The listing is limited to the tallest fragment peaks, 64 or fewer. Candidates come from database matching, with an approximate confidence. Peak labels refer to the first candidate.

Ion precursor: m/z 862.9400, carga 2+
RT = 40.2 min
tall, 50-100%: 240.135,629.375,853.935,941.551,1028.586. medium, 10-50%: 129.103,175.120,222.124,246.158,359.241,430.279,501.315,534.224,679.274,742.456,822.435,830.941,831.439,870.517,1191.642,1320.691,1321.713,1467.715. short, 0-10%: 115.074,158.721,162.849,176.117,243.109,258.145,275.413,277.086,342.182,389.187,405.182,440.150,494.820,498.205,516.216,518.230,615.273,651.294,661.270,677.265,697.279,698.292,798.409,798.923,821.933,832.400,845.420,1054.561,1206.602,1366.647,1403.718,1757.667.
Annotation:
- 175.120: y1
- 246.158: y2
- 359.241: y3
- 430.279: y4
- 501.315: y5
- 629.375: y6
- 742.456: y7
- 870.517: y8
- 941.551: y9
- 1028.586: y10
- 1191.642: y11
- 1320.691: y12
- 1467.715: y13
- 798.409: y14^2
- 258.145: b2
- 405.182: b3
- 534.224: b4
- 697.279: b5
- 1366.647: b12
- 240.135: b2-H2O
- 516.216: b4-H2O
- 679.274: b5-H2O
- 830.941: parent-CH4SO^2
- 853.935: parent-H2O^2
- 277.086: M[+15.9949]E internal
- 440.150: M[+15.9949]EY internal
- 831.439: parent-CH4SO^2 M+1
Match: EKM[+15.9949]EYSAQLQAALAR
How sure: confident, 99%
Precursor mass error: +5.3 ppm
Bonds covered: 14 of 14
From protein: Tyrosine-protein phosphatase non-receptor type 14 (PTPN14, Q15678)
Position in protein: 729-743
Species: Homo sapiens
Observed mass: 1723.865 Da

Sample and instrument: Material from Homo sapiens was analysed. Digested with trypsin. Fragmentation type: HCD.